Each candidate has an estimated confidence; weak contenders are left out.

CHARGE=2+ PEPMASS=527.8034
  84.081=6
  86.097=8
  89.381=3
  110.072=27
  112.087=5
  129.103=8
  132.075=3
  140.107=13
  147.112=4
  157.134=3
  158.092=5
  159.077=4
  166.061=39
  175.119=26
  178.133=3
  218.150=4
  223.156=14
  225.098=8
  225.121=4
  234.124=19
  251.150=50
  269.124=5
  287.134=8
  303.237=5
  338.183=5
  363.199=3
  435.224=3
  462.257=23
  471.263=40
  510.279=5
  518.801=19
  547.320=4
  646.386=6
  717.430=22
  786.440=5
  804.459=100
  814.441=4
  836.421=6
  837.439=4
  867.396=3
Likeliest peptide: IHSAVK[Propionyl]TSR
Reliability: fairly confident, 90%
Modifications: propionylation on K6; Explained intensity: 70%; Bond coverage: 7 of 8; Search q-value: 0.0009; Protein: Large ribosomal subunit protein mL62 (MRPL58, Q14197); Protein's organism: Homo sapiens; Neutral mass: 1053.592 Da; Residues the ladder does not order: T7-S8
Peak annotations:
175.119 → y1
363.199 → y3
547.320 → y4
646.386 → y5
717.430 → y6
804.459 → y7
471.263 → y8++
251.150 → b2
338.183 → b3
158.092 → y1-NH3
462.257 → y8-H2O++
223.156 → a2
518.801 → precursor-H2O++
159.077 → internal SA
225.098 → internal HS
86.097 → immonium L/I
110.072 → immonium H
112.087 → immonium R-NH3

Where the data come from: The sample under study is from Homo sapiens. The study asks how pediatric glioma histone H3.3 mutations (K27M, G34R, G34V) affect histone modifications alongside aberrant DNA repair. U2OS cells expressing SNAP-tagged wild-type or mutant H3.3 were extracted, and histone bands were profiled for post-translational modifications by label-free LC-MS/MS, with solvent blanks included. Sample details: strain: U2OS; material: cells (histone gel bands from total extract). The protease here was trypsin. Recorded with HCD fragmentation (instrument: Q Exactive HF).